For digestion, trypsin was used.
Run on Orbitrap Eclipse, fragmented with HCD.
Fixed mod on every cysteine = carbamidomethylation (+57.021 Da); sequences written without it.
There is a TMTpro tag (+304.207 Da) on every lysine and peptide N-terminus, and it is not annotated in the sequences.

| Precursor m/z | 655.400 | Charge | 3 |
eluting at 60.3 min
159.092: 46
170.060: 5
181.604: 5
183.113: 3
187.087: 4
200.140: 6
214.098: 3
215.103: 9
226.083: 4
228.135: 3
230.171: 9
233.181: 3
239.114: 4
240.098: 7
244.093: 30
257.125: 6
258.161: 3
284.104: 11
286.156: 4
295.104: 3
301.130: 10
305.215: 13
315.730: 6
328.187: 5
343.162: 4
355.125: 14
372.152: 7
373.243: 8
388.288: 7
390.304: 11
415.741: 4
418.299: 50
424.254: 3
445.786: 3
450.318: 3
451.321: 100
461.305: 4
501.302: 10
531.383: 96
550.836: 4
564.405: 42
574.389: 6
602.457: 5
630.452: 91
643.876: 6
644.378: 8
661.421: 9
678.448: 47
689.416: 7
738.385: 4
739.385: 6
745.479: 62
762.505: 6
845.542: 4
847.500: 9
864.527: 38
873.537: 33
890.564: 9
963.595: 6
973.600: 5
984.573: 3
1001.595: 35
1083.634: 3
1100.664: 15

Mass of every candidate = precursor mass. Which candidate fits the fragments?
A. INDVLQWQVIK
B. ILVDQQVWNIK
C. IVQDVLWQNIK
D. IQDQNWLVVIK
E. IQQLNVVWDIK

B fits best. Matching b and y ions: 3 for A, 12 for B, 4 for C, 3 for D and 3 for E.

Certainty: near certain, 99%
Fragment assignments:
m/z 159.09: imm. W
m/z 200.14: internal QV-CO
m/z 215.10: internal VD
m/z 228.14: internal QV
m/z 244.09: internal DQ
m/z 257.13: internal QQ
m/z 258.16: internal VW-CO
m/z 286.16: internal VW
m/z 301.13: internal WN
m/z 305.22: intact tag
m/z 328.19: internal LVD
m/z 343.16: internal VDQ
m/z 372.15: internal DQQ
m/z 390.30: a1
m/z 418.30: b1
m/z 424.25: y4-NH3^2+
m/z 451.32: y1
m/z 531.38: b2
m/z 564.41: y2
m/z 602.46: a3
m/z 630.45: b3
m/z 661.42: y3-NH3
m/z 678.45: y3
m/z 745.48: b4
m/z 845.54: a5
m/z 847.50: y4-NH3
m/z 864.53: y4
m/z 873.54: b5
m/z 963.60: y5
m/z 973.60: a6
m/z 984.57: b6-NH3
m/z 1001.60: b6
m/z 1083.63: b7-NH3
m/z 1100.66: b7